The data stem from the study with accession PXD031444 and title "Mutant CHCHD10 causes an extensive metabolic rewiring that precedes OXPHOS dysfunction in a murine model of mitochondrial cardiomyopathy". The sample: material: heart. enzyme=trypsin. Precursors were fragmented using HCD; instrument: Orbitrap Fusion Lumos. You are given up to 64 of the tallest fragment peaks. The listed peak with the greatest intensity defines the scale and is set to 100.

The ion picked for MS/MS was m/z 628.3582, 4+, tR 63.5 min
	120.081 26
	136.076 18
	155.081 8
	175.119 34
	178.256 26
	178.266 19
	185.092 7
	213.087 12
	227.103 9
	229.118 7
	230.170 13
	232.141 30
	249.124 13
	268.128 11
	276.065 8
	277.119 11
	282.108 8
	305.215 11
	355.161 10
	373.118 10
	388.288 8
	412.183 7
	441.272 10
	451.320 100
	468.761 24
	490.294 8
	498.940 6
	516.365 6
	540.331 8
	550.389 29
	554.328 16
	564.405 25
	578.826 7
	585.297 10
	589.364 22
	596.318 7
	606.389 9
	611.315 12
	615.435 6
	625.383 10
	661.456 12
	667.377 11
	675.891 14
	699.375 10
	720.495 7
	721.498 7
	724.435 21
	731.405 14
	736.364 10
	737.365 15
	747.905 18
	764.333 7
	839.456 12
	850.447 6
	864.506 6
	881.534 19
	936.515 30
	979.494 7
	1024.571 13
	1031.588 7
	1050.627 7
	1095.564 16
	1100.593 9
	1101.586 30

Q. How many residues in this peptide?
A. Residues: 17.

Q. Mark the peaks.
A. 136.076 Y immonium | 268.128 b3-NH3 | 305.215 tag ion | 355.161 int(PEQ) | 373.118 int(PDC(cam)) | 412.183 int(GPEQ) | 451.320 y1 | 468.761 y5 2+ | 554.328 b8 2+ | 564.405 y2 | 667.377 b10 2+ | 724.435 y3 | 731.405 b11 2+ | 839.456 y4 | 936.515 y5 | 1031.588 y6-H2O | 1050.627 b7

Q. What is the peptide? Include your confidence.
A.
- ANVK(tmtpro)GYLGPEQLPDC(cam)LK(tmtpro) | 99%

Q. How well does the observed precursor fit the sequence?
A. The m/z should be 628.3538 in theory, so the error is +7.0 ppm.